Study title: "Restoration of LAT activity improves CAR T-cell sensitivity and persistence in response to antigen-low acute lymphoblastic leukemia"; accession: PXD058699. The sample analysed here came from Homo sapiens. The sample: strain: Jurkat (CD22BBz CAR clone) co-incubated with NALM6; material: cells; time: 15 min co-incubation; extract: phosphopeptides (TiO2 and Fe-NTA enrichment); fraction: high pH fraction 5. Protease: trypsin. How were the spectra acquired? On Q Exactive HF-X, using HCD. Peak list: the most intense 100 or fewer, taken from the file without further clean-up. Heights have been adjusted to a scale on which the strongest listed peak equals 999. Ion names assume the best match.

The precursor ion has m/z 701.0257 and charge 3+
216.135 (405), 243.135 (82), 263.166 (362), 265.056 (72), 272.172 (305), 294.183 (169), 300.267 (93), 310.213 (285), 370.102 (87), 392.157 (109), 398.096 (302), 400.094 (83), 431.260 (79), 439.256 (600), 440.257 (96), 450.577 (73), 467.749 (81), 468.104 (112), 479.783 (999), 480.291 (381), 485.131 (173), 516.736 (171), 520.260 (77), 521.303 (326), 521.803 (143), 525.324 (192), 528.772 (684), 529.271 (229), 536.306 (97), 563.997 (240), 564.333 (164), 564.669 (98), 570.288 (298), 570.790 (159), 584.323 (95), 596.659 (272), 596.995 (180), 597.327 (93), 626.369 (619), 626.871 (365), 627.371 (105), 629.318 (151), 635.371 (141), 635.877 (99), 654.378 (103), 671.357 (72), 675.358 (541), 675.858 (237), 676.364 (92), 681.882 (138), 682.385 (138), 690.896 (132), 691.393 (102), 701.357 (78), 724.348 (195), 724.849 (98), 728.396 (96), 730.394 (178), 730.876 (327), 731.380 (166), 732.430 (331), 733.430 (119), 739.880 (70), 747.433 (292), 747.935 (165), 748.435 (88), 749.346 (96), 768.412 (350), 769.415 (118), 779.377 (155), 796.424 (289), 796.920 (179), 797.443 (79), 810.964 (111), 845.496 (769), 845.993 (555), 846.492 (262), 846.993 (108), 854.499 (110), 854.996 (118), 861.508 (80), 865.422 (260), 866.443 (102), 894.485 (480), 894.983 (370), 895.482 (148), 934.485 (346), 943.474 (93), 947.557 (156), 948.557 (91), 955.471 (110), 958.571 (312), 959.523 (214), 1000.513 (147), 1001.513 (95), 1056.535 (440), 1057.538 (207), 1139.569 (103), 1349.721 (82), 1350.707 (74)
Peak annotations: 479.783 y9-H3PO4^2, 528.772 y9^2, 439.256 PVLE internal, 675.358 y12-H3PO4^2, 894.485 y16-H3PO4^2, 1056.535 y9, 216.135 b2, 894.983 y16-H3PO4^2 isotope, 263.166 y4^2, 272.172 y2, 570.288 y10-H3PO4^2, 796.424 y14-H3PO4^2, 310.213 PVL internal, 675.858 y12-H3PO4^2 isotope, 529.271 y9^2 isotope, 1057.538 y9 isotope, 724.348 y12^2, 525.324 y4, 796.920 y14-H3PO4^2 isotope, 570.790 y10-H3PO4^2 isotope, 947.557 b9-H3PO4, 629.318 y16^3, 895.482 y16-H3PO4^2 2nd isotope, 955.471 b17-NH3^2, 392.157 PLT[Phospho] internal, 1139.569 y10-H3PO4, 654.378 b6, 724.849 y12^2 isotope, 536.306 PVLEP internal, 749.346 y6, 440.257 PVLE internal isotope, 943.474 y16^2, 676.364 y12-H3PO4^2 2nd isotope, 948.557 b9-H3PO4 isotope, 1349.721 y12-H3PO4, 861.508 y8-H3PO4, 431.260 y8-H3PO4^2, 520.260 y9-NH3^2, 739.880 b14-H3PO4^2
Peptide call: SKPVLEPLT[Phospho]PPLGS[Phospho]PRPR
Confidence in the match: confident, 99%
Molecular formula: C88H151N25O30P2; Monoisotopic mass: 2100.0534 Da; Precursor error: +0.9 ppm; Intensity explained: 45%; Cleavages seen: 6 of 17; Order not fixed by the main ion series: S1-K2, P3-E6, P7-T9, P10-L12, G13-S14, P15-R16, P17-R18